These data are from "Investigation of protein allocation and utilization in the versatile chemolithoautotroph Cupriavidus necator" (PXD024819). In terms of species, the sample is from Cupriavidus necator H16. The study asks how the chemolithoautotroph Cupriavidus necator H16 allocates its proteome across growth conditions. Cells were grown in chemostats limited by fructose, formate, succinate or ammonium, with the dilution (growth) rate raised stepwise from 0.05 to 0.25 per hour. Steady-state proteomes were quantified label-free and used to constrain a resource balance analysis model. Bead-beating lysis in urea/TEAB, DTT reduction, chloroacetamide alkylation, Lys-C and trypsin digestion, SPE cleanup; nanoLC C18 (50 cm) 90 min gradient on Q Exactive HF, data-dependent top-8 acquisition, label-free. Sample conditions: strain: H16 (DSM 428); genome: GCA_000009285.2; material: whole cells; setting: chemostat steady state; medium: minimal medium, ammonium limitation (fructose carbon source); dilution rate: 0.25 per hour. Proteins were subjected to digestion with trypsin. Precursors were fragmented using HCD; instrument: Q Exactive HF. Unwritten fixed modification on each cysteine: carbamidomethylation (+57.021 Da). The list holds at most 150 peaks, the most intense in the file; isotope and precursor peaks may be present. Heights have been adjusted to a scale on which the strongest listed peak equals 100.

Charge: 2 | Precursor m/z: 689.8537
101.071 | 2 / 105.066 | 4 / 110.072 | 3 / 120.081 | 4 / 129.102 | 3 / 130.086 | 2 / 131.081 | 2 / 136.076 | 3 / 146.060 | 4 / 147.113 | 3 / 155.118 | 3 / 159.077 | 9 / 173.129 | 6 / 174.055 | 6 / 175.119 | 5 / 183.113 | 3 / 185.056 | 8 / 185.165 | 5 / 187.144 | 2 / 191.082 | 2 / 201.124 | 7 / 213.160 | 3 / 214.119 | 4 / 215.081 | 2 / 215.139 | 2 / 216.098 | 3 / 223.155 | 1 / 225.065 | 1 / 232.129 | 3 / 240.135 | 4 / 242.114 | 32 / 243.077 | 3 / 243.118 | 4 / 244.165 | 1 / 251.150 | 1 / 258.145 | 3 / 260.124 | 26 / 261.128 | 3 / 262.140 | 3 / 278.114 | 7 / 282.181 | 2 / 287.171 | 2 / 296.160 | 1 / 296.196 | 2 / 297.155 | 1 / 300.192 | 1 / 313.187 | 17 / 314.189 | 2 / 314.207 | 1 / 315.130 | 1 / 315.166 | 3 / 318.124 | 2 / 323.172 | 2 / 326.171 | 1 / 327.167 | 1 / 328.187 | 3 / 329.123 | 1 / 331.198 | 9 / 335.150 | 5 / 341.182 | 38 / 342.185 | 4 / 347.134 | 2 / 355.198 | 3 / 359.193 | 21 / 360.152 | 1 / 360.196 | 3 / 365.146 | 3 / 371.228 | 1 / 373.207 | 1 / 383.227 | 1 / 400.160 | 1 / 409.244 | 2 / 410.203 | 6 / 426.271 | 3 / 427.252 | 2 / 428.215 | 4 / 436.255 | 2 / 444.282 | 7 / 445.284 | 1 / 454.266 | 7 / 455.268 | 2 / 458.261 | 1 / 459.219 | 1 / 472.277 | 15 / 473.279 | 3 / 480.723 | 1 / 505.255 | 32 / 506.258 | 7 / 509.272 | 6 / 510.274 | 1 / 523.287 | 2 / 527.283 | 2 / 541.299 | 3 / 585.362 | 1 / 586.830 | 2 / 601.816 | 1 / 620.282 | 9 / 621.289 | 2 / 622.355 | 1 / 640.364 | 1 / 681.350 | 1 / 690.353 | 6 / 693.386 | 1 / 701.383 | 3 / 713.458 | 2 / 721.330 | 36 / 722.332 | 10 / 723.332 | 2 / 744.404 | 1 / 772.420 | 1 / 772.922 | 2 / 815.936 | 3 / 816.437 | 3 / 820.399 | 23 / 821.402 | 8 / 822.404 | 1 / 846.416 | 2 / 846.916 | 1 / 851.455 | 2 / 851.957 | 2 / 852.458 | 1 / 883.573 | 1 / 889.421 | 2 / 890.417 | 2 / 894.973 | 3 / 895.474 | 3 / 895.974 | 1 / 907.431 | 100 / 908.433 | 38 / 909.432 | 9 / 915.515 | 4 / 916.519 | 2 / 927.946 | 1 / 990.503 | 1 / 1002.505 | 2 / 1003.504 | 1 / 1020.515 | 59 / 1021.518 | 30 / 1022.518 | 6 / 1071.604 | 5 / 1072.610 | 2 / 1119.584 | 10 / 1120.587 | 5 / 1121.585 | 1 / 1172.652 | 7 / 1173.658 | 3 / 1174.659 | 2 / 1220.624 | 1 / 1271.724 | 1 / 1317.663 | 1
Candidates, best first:
1) TGTVISVTDGICR 99%
Formula: C56H99N17O21S
Calculated monoisotopic mass: 1377.6922 Da
Share of listed intensity explained: 74%
Bonds covered: 10 of 12
Protein match: ATP synthase subunit alpha (atpA, Q0K5M5)
Position in protein: 28-40
Taxon: Cupriavidus necator
Measured neutral mass: 1377.693 Da
Specificity: one end was not made by the enzyme
Order not shown by the fragments: T1-G2, G10-I11
Ions assigned:
  907.431 y8
  1020.515 y9
  908.433 y8 M+1
  341.182 b4-H2O
  721.330 y6
  242.114 b3-H2O
  505.255 y4
  1021.518 y9 M+1
  260.124 b3
  820.399 y7
  359.193 b4
  472.277 b5
  722.332 y6 M+1
  1119.584 y10
  159.077 b2
  331.198 a4
  620.282 y5
  909.432 y8 M+2
  821.402 y7 M+1
  201.124 int TV
  454.266 b5-H2O
  506.258 y4 M+1
  444.282 a5
  1022.518 y9 M+2
  173.129 int TV-CO
  185.165 int VI-CO
  175.119 y1
  1120.587 y10 M+1
  335.150 y2
  240.135 int GTV-H2O
  342.185 b4-H2O M+1
  243.118 b3-H2O M+1
  541.299 b6-H2O
  183.113 int TV-H2O
  232.129 a3
  473.279 b5 M+1
  360.196 b4 M+1
  261.128 b3 M+1
  258.145 int GTV
  213.160 int VI
  889.421 y8-H2O
  318.124 y2-NH3
  890.417 y8-H2O M+1
  621.289 y5 M+1
  131.081 a2
  1002.505 y9-H2O
  282.181 int VIS-H2O
  455.268 b5-H2O M+1
  296.196 int TVI-H2O
  723.332 y6 M+2
  822.404 y7 M+2
  640.364 b7-H2O
  1121.585 y10 M+2
  445.284 a5 M+1
  1003.504 y9-H2O M+1
  371.228 int GTVI
  601.816 y11-H2O 2+
  314.207 int TVI
  300.192 int VIS
  1220.624 y11